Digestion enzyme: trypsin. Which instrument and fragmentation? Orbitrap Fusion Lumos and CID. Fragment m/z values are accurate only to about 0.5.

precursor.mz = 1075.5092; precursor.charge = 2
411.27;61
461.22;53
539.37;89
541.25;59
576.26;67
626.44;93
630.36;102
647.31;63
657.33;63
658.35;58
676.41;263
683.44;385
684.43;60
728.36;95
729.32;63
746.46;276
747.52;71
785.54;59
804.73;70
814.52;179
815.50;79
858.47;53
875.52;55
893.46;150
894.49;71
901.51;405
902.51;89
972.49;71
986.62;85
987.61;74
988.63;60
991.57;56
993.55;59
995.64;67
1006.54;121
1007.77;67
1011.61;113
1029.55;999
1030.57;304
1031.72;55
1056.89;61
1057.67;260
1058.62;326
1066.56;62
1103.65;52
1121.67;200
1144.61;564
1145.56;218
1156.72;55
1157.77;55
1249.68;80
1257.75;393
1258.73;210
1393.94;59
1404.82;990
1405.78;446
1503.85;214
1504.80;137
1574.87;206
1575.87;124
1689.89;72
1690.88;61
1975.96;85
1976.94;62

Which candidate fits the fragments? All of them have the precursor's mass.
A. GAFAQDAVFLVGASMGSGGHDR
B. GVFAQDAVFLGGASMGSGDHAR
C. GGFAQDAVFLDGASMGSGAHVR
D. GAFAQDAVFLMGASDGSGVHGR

Answer: C
Matched fragment ions of the b and y series: 6 for A, 2 for B, 24 for C and 4 for D.

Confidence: 0.99
Ion assignments:
| m/z | ion |
|---|---|
| 411.27 | y3+ |
| 461.22 | b5+ |
| 539.37 | y5+ |
| 576.26 | b6+ |
| 626.44 | y6+ |
| 630.36 | b7-NH3+ |
| 647.31 | b7+ |
| 683.44 | y7+ |
| 684.43 | y7+ isotope |
| 728.36 | b8-H2O+ |
| 746.46 | b8+ |
| 747.52 | b8+ isotope |
| 814.52 | y8+ |
| 815.50 | y8+ isotope |
| 875.52 | b9-H2O+ |
| 893.46 | b9+ |
| 894.49 | b9+ isotope |
| 901.51 | y9+ |
| 902.51 | y9+ isotope |
| 972.49 | y10+ |
| 1006.54 | b10+ |
| 1011.61 | y11-H2O+ |
| 1029.55 | y11+ |
| 1030.57 | y11+ isotope |
| 1066.56 | precursor-H2O++ |
| 1103.65 | b11-H2O+ |
| 1121.67 | b11+ |
| 1144.61 | y12+ |
| 1145.56 | y12+ isotope |
| 1249.68 | b13+ |
| 1257.75 | y13+ |
| 1258.73 | y13+ isotope |
| 1404.82 | y14+ |
| 1405.78 | y14+ isotope |
| 1503.85 | y15+ |
| 1504.80 | y15+ isotope |
| 1574.87 | y16+ |
| 1575.87 | y16+ isotope |
| 1689.89 | y17+ |
| 1690.88 | y17+ isotope |
| 1975.96 | b21+ |
| 1976.94 | b21+ isotope |